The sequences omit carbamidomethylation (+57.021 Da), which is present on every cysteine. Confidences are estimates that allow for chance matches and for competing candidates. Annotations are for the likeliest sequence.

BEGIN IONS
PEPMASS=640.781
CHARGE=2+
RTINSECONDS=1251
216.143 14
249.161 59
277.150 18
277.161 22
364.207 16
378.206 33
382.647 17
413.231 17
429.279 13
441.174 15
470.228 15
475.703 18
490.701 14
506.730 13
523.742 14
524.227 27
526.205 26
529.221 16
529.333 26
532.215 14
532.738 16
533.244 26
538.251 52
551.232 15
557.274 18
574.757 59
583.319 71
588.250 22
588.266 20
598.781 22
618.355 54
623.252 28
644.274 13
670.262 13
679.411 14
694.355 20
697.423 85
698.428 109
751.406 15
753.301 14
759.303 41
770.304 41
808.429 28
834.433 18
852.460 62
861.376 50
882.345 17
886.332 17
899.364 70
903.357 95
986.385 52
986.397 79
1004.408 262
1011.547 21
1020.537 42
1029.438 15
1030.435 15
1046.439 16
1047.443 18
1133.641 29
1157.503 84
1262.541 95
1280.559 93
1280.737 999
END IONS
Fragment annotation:
a2 249.161
b2 277.150
b3 378.206
b9++ 524.227
internal DHSW 526.205
b10++ 588.266
y5 644.274
y6 759.303
b8 861.376
y8-NH3 886.332
y8 903.357
y9-H2O 986.397
y9 1004.408
b9-H2O 1029.438
b9-H2O iso1 1030.435
b9 1047.443
b10-H2O 1157.503
precursor 1280.559
Best hit: YLTGSDHSWQS
P(correct): 0.99
Mods: none
Chemical formula: C56H77N15O20
Calculated mass: 1279.5469 Da
Bonds covered: 7 of 10
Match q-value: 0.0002
Taxon: Caulobacter vibrioides
Precursor neutral mass: 1279.547 Da
Stretches of unproven order: Y1-L2, G4-S5, H7-S8

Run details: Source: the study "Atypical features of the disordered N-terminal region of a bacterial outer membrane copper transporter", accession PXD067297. Sample species: Caulobacter vibrioides NA1000. Sample conditions: strain: NA1000; medium: PYE. Digestion protease: trypsin. Instrument of acquisition: timsTOF Pro.